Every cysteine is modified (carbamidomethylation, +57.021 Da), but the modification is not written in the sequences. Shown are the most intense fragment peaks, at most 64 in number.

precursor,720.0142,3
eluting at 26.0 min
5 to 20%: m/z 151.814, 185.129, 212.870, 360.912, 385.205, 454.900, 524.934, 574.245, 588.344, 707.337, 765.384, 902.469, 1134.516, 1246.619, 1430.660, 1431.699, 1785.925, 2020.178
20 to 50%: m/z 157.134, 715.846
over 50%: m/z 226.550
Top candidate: ALEEDAVPSNTEGDAATSKPR
How sure: probable
Modifications: none; Chemical formula: C88H144N26O37; Calculated monoisotopic mass: 2157.0186 Da; Error: +1.0 ppm; Source protein: Beta-trefoil DNA-binding domain-containing protein (FOMPIDRAFT_1141437, S8EFX7); Location: 625-645; Precursor neutral mass: 2157.021 Da; Residues whose order the peaks leave open: A1-L2, E3-A6, P8-S9, N10-E12, G13-A16, T17-R21
Interpreted peaks: 715.846 -> y(14)^2; 157.134 -> a(2); 185.129 -> b(2); 765.384 -> y(15)^2; 707.337 -> y(14)-17^2; 902.469 -> y(9); 1246.619 -> y(12); 588.344 -> y(5)

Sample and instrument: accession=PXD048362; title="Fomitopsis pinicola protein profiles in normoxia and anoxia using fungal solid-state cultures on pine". The biological source of the sample is Fomitopsis pinicola. The digesting enzyme was trypsin. Note that the instrument was Orbitrap Exploris 480.